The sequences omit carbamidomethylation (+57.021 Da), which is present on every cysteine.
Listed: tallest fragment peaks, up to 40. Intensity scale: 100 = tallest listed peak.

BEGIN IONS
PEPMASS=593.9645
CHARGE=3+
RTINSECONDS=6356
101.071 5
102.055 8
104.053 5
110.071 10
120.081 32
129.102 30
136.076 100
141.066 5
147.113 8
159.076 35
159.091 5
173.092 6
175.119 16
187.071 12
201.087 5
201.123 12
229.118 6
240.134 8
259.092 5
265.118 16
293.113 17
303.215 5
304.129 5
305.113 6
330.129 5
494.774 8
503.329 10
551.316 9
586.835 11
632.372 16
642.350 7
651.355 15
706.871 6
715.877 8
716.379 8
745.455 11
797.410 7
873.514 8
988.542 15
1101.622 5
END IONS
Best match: N[Deamidated]AYEEALDQLETVKR, probability 0.99
PTMs: deamidation on N1 | Intensity explained: 78% | Cleavages seen: 12 of 14 | Source protein: Myosin-3 (MYH3, P11055) | Precursor neutral mass: 1778.872 Da
Peak labels: immonium Q (101.071), immonium E (102.055), immonium Y (136.076), a2 (159.076), int EA-CO (173.092), y1 (175.119), b2 (187.071), int EA (201.087), int TV (201.123), int LD (229.118), int EE (259.092), int YE-CO (265.118), int YE (293.113), y2 (303.215), int EEA (330.129), y8++ (494.774), y4 (503.329), y9++ (551.316), y10++ (586.835), y5 (632.372), y11-H2O++ (642.350), y11++ (651.355), y12-H2O++ (706.871), y12++ (715.877), y12++ isotope (716.379), y6 (745.455), y13++ (797.410), y7 (873.514), y8 (988.542), y9 (1101.622)

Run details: Sample origin: Homo sapiens. Proteins were proteolysed with trypsin. Fragmentation: HCD.